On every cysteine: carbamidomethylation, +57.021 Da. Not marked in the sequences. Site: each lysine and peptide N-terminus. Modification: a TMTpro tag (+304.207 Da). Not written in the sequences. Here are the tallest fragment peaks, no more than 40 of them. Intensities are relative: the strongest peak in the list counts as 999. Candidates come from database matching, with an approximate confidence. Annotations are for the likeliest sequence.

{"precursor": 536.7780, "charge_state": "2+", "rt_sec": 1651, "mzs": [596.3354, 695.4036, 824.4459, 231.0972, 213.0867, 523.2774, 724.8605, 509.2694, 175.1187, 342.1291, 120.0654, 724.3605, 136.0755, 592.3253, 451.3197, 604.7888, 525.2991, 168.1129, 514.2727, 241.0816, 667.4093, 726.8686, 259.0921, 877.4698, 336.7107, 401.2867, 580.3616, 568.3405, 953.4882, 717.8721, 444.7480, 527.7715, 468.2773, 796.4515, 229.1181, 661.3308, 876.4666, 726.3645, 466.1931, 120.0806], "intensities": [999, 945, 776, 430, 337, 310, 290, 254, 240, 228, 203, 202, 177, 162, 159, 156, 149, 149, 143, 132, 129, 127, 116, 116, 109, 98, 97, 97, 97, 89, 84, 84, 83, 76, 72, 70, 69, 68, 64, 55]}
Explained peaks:
y1: 120.07
b1: 468.28
b2: 525.30
b3: 596.34
b4: 695.40
b5: 824.45
b6: 953.49
y2-H2O: 231.10
a3: 568.34
a4: 667.41
a5: 796.45
prec-H2O++: 527.77
internal VE: 229.12
internal EE-H2O: 241.08
internal EE: 259.09
imm Y: 136.08
Possible peptides:
* YGAVEET (confident, 99%)
Calculated mass: 1071.5409 Da
Precursor mass error: +0.5 ppm
Order taken from the database: none

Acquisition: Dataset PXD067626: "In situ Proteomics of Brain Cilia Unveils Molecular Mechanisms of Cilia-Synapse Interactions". The sample was taken from Mus musculus. Proteolysis: trypsin. The spectra were recorded with HCD fragmentation.